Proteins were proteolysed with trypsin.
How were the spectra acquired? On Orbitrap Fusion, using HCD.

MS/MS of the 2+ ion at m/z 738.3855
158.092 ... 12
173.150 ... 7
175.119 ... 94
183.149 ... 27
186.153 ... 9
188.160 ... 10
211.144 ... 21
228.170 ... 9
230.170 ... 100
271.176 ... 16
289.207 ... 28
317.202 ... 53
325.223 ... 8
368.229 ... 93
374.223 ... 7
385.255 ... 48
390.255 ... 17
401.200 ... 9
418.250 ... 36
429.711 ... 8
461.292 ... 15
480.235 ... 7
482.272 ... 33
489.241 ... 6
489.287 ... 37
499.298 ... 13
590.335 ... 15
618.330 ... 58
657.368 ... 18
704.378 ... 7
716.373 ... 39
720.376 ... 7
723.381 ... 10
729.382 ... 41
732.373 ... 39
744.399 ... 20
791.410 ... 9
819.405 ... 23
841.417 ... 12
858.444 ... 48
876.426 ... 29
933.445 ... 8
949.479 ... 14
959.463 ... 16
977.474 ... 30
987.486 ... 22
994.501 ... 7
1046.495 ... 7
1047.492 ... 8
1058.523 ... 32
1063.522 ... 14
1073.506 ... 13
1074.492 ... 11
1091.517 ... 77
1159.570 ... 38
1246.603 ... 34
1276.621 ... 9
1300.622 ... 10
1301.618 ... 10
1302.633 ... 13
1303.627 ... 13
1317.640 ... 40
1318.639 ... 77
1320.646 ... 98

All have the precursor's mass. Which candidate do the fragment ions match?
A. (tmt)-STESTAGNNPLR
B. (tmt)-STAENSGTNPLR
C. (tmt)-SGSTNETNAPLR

B, peptide (tmt)-STAENSGTNPLR. Matched b and y ions stand at 9 for A, 18 for B and 6 for C.

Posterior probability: 99%
Explained peaks:
ion	m/z
y1	175.119
y3	385.255
y4	499.298
y6	657.368
y7	744.399
y8	858.444
y9	987.486
y10	1058.523
y11	1159.570
b1	317.202
b2	418.250
b3	489.287
b4	618.330
b5	732.373
b6	819.405
b7	876.426
b8	977.474
b9	1091.517
y1-NH3	158.092
y2-NH3	271.176
y3-NH3	368.229
y4-NH3	482.272
y8-NH3	841.417
b8-H2O	959.463
b9-H2O	1073.506
b9-NH3	1074.492
a1	289.207
a2	390.255
a3	461.292
a4	590.335
a5	704.378
a6	791.410
a8	949.479
a9	1063.522
precursor-H2O++	729.382
internal PL-CO	183.149
internal PL	211.144
cleaved tag	230.170